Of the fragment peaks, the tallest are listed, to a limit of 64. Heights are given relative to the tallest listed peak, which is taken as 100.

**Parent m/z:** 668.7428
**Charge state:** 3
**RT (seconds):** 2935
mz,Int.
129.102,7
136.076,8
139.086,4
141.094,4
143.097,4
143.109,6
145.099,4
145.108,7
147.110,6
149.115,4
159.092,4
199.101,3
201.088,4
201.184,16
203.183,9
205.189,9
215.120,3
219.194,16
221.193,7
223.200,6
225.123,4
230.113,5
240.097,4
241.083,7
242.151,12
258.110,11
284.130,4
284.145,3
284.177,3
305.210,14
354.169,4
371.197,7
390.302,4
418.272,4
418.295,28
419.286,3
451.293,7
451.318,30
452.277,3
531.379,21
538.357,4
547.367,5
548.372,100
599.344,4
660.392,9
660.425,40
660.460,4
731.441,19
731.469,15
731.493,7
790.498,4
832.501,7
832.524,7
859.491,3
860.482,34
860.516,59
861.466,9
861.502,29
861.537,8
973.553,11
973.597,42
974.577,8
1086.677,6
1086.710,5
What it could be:
* (itraq8)-LLEAEILQEIPK(itraq8): very high
Modified residues: an iTRAQ 8-plex tag on the N-terminus and an iTRAQ 8-plex tag on K12; Chemical formula: C78[13C]14H158N20[15N]2O26; Calculated mass: 2003.2128 Da; Intensity explained: 53%; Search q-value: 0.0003; Protein match: E3 ubiquitin-protein ligase (DTX3L, A0ABI7Z3F3); Residues: 386-397; Observed mass: 2003.207 Da; Stretches of unproven order: E9-I10
Ion assignments:
201.088,int(EA)
230.113,int(QE-CO)
240.097,int(QE-H2O)
242.151,int(LQ)
258.110,int(QE)
305.210,tag ion
390.302,a1
418.295,b1
451.318,y1
531.379,b2
548.372,y2
660.425,b3
731.469,b4
790.498,y4
860.516,b5
973.597,b6
1086.677,b7

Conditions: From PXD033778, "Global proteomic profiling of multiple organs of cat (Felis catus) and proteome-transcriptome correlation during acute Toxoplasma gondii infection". Organism(s): Felis catus. Sample details: time: 7 days post-infection. Protein cleavage by trypsin. Instrument of acquisition: TripleTOF 5600.